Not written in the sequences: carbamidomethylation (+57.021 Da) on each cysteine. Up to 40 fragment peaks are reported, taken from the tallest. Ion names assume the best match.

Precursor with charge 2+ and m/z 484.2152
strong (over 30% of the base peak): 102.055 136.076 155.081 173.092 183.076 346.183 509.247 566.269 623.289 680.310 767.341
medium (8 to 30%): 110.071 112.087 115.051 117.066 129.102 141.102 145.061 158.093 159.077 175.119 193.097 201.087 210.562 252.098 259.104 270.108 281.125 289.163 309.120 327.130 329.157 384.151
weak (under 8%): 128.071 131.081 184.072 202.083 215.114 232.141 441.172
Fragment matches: 173.092 a2; 346.183 y4; 767.341 y9; 623.289 y7; 680.310 y8; 183.076 b2-18; 136.076 imm(Y); 566.269 y6; 102.055 a1; 509.247 y5; 201.087 b2; 145.061 int SG; 270.108 b3-18; 117.066 int SG-28; 175.119 y1; 289.163 y3; 384.151 b5-18; 158.093 y1-17; 259.104 int SGGG; 327.130 b4-18; 112.087 imm(R-17); 115.051 int GG; 329.157 y4-17; 159.077 int AS; 202.083 int SGG; 215.114 y2-17; 184.072 int SGG-18; 441.172 b6-18; 131.081 int AS-28; 232.141 y2
Putative peptide: EASGGGYGGGR (0.99)
Molecular formula: C38H58N14O16; Share of listed intensity explained: 83%; Taxon: Cupriavidus necator; Observed mass: 966.416 Da

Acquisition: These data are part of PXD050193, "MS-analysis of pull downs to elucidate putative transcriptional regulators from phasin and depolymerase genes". Species: Cupriavidus necator H16. Promoter pull-down assays with crude protein extracts of a Ralstonia eutropha (Cupriavidus necator) H16-derived PHA copolymer-producing strain were used to find putative transcriptional regulators of the phasin gene phaP1 and the depolymerase genes phaZ3 and phaZ5. Extracts came from the growth phase (24 h, basal PHA) and the PHA-accumulation phase (72 h) on canola oil. The enzyme used for digestion was trypsin. Instrument | Q Exactive HF. The peak lists were processed by MaxQuant, which moves fragments of known charge to their 1+ m/z.